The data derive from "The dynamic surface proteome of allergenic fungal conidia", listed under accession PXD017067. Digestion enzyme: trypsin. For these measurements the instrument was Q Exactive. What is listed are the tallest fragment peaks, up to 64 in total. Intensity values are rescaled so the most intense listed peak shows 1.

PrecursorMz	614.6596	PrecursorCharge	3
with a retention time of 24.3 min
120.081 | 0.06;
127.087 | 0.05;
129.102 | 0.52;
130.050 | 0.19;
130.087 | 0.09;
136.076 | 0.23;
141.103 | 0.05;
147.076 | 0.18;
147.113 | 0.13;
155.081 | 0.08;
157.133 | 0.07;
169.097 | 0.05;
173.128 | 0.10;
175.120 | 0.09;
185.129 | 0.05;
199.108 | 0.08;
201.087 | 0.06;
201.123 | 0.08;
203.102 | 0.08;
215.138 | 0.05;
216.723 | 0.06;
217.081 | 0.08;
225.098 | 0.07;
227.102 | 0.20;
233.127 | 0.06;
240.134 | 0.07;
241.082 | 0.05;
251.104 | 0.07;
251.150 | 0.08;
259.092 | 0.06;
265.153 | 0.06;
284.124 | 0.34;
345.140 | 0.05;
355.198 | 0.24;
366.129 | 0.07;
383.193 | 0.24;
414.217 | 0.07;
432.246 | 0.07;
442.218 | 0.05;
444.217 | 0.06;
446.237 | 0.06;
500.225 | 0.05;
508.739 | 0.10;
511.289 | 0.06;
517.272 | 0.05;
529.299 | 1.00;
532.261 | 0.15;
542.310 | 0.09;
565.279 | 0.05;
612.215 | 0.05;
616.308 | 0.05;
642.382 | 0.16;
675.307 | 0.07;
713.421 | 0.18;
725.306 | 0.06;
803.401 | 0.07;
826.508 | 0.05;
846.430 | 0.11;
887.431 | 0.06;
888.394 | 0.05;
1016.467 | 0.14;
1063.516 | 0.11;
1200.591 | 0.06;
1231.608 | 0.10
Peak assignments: y1-H2O at 129.10 | y1-NH3 at 130.09 | immonium Y at 136.08 | y1 at 147.11 | y5++ at 265.15 | int PEG at 284.12 | int PEGV at 383.19 | int YIH at 414.22 | y4 at 432.25 | b7++ at 444.22 | b8-NH3++ at 500.23 | b8++ at 508.74 | y5-H2O at 511.29 | y5 at 529.30 | b4 at 542.31 | b9++ at 565.28 | y6 at 642.38 | y7 at 713.42 | y8 at 826.51 | b7 at 887.43 | b8 at 1016.47 | b10 at 1200.59
Candidate: KYIHSEEELAIPEGVK (confident, 99%)
Mods: none
Molecular formula: C83H132N20O27
Calculated monoisotopic mass: 1840.9571 Da
Precursor error: -0.1 ppm
Matched intensity: 52%
Observed mass: 1840.957 Da
Stretches of unproven order: K1-H4, S5-E7, E13-V15
Probable co-eluting peptide: LSDYMPAPYKNDEAAR/3 at m/z 614.29, with y1 at 175.12 | b2 at 201.12 | y4 at 446.24 | y6 at 675.31 | y7 at 803.40 | y9 at 1063.52 | y11 at 1231.61